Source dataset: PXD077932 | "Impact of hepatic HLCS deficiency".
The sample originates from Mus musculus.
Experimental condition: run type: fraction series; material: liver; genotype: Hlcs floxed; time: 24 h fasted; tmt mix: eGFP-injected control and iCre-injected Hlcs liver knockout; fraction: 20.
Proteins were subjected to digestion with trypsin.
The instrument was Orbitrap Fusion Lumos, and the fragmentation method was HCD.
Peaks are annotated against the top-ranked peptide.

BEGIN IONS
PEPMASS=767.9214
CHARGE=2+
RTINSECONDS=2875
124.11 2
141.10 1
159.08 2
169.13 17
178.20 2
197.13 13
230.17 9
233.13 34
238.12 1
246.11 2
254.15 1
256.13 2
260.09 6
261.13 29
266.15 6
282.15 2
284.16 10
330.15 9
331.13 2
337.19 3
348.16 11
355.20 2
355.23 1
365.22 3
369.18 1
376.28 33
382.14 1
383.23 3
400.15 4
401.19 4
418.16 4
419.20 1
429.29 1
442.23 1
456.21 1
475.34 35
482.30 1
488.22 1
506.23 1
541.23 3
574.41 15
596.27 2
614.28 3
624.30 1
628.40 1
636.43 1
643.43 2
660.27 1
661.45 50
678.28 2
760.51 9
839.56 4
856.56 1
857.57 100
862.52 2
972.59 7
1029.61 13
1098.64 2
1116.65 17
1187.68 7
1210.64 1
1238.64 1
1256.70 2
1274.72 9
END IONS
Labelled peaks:
376.28	y1
475.34	y2
574.41	y3
661.45	y4
760.51	y5
857.57	y6
429.29	y6^2
972.59	y7
1029.61	y8
1116.65	y9
1187.68	y10
1274.72	y11
261.13	b2
348.16	b3
419.20	b4
506.23	b5
678.28	b7
643.43	y4-H2O
839.56	y6-H2O
1098.64	y9-H2O
1256.70	y11-H2O
197.13	b2-CH4SO
284.16	b3-CH4SO
330.15	b3-H2O
355.20	b4-CH4SO
401.19	b4-H2O
442.23	b5-CH4SO
488.22	b5-H2O
614.28	b7-CH4SO
660.27	b7-H2O
233.13	a2
159.08	int. SA
246.11	int. SAS
260.09	int. SGD
331.13	int. ASGD
369.18	int. GDPV
383.23	int. PVSV
482.30	int. PVSVV
230.17	cleaved tag
Candidate: M(ox)LSASGDPVSVVK(tmt)
Conf.: confident
Modified residues: oxidation on M1 and a TMT 6/10/11-plex tag on K13
Calculated monoisotopic mass: 1533.8275 Da
Precursor mass error: +0.5 ppm
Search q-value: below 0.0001
Measured neutral mass: 1533.828 Da